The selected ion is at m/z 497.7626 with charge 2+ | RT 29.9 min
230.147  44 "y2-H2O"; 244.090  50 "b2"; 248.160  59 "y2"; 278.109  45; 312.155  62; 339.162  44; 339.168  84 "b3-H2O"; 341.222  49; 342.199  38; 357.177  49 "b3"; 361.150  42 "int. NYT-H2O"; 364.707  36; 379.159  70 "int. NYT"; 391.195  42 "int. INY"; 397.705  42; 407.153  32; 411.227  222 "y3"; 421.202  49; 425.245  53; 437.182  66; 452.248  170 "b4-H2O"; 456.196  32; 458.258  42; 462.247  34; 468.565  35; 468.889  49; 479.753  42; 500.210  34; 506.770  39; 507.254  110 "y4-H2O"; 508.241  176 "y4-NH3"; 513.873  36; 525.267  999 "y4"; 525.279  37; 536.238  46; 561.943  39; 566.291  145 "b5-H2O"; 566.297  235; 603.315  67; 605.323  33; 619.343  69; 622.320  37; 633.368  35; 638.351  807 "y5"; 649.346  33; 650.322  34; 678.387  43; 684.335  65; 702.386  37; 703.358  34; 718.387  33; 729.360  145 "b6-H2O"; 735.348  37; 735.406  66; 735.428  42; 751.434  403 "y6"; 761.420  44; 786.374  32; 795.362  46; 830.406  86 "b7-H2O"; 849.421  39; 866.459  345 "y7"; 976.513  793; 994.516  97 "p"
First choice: QDLINYTK
Posterior probability: 0.99
Mods: none
Chemical formula: C44H71N11O15
Calculated mass: 993.5131 Da
Explained intensity: 59%
Cleavages seen: 6 of 7
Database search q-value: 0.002
Measured neutral mass: 993.511 Da

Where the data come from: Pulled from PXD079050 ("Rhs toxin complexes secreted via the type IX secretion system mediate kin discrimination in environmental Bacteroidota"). Organism: Chryseobacterium nematophagum. Conditions of this sample: material: culture supernatant (secreted proteins); time: overnight culture; extract: TCA precipitation. Proteins were proteolysed with trypsin. What were the spectra measured on? timsTOF HT.